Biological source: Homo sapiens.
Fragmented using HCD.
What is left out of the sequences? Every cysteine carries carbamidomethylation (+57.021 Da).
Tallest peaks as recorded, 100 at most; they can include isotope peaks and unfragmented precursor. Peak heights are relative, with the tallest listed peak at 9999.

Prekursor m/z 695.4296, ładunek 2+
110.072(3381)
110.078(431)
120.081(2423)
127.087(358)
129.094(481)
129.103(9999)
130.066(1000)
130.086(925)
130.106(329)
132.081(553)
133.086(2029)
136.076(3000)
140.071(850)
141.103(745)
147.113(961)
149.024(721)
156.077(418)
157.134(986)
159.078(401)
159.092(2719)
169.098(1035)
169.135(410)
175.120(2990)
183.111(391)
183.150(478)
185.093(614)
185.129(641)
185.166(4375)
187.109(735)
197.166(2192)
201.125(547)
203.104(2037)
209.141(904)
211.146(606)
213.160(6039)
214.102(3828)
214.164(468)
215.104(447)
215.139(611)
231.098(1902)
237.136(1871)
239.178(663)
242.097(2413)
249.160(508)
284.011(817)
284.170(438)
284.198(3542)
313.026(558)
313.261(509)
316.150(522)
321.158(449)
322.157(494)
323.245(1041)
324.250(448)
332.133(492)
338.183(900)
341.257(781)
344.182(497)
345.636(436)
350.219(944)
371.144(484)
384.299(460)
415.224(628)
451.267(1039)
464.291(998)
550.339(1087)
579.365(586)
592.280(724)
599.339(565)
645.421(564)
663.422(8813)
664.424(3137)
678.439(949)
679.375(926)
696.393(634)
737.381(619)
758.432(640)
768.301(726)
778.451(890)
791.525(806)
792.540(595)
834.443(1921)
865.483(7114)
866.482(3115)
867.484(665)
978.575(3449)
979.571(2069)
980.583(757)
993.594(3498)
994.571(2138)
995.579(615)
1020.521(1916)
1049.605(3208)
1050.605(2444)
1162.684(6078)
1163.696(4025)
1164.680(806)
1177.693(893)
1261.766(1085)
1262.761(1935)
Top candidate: KVLAISDLVIYR (0.99)
Mods: none; Calculated mass: 1388.8391 Da; Explained intensity: 41%; Source protein: Zinc finger FYVE domain-containing protein 1 (ZFYVE1, Q9HBF4)
Fragment matches: imm Y (136.076), y1 (175.120), b2-NH3 (211.146), internal-VLA (284.198), a3 (313.261), internal-ISD (316.150), y2-NH3 (321.158), b3-H2O (323.245), b3-H2O iso1 (324.250), y2 (338.183), b3 (341.257), internal-SDLV (415.224), y3 (451.267), y4 (550.339), y5 (663.422), y5 iso1 (664.424), y6 (778.451), y7 (865.483), y7 iso1 (866.482), y7 iso2 (867.484), y8 (978.575), y8 iso1 (979.571), y8 iso2 (980.583), y9 (1049.605), y9 iso1 (1050.605), y10 (1162.684), y10 iso1 (1163.696), y11 (1261.766)